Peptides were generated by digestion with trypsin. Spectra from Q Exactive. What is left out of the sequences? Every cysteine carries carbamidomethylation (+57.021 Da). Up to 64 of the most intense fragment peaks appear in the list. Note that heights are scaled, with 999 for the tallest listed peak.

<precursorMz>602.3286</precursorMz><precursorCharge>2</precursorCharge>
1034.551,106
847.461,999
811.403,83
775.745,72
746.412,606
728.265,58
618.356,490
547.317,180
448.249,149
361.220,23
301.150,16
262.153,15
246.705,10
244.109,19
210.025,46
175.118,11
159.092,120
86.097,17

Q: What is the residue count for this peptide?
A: It contains 11 residues.

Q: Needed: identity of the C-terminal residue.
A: Arginine (R).

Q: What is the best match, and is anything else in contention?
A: LGWTQAVSVSR, 0.99

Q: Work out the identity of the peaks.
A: 86.097 Imm-L/I, 159.092 Imm-W, 175.118 y1, 244.109 int(GW), 262.153 y2, 301.150 int(TQA), 361.220 y3, 448.249 y4, 547.317 y5, 618.356 y6, 746.412 y7, 847.461 y8

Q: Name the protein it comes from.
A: PgiA protein (pgiA, A0AAI8ZIK9), residues 51 to 61.

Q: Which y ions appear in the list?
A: y1, y2, y3, y4, y5, y6, y7 and y8.

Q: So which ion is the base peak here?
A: m/z 847.461 = y8; the last 8 residues (TQAVSVSR), charge 1+.